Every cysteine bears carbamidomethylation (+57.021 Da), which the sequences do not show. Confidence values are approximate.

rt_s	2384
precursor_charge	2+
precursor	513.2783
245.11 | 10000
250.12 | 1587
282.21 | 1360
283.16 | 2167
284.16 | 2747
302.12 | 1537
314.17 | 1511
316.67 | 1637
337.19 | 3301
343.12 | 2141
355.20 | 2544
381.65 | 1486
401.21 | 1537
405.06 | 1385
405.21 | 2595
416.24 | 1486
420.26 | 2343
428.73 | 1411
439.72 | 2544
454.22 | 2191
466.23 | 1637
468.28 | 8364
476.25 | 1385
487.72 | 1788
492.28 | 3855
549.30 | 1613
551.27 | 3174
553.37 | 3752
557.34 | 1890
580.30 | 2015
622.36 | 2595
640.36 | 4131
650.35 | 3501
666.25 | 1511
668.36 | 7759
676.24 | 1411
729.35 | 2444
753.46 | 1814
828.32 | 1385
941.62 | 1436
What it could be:
  EALPVSALPE 0.55
Observed mass: 1024.542 Da
Peak labels:
245.11: y2
284.16: internal PVS
314.17: b3
355.20: internal PVSA
468.28: internal PVSAL
492.28: b5-H2O
640.36: a7
650.35: b7-H2O
668.36: b7

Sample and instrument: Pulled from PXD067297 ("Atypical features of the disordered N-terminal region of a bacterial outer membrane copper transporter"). Taxon: Caulobacter vibrioides NA1000. Enzymatic digestion was performed using trypsin. Measured on timsTOF Pro.